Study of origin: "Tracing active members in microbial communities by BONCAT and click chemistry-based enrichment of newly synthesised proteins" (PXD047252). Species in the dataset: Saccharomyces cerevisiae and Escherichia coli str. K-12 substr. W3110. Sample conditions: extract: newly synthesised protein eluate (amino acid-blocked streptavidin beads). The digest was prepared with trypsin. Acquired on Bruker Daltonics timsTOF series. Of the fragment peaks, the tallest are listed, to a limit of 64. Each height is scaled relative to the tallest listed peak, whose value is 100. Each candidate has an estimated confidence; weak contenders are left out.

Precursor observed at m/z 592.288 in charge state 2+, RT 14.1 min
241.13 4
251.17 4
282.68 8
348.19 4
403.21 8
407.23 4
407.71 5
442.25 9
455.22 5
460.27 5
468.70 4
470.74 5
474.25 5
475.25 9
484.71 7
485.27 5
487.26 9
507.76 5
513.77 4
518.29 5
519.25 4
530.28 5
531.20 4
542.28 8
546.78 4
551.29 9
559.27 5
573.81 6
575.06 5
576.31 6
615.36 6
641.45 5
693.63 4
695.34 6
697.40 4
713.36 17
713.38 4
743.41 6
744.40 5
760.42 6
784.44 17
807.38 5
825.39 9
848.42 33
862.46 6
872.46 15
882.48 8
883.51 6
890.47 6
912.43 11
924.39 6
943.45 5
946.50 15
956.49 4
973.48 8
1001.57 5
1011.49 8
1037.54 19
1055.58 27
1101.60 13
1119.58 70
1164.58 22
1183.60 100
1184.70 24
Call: ATVSM[Oxidation]RDM[Oxidation]LK
Reliability: 0.90
Modifications: oxidation on M5 and oxidation on M8; Formula: C47H86N14O17S2; Calculated monoisotopic mass: 1182.5737 Da; Share of listed intensity explained: 12%; Backbone bonds with an ion: 5 of 9; Protein: Small ribosomal subunit protein uS2 (rpsB, P0A7V2); Protein positions: 2-11; Protein's organism: Escherichia coli; Measured neutral mass: 1182.561 Da
Ion assignments: 407.23 -> y3, 807.38 -> y6-H2O, 825.39 -> y6, 848.42 -> y7-CH4SO, 912.43 -> y7, 924.39 -> b8, 973.48 -> b9-CH4SO, 1011.49 -> y8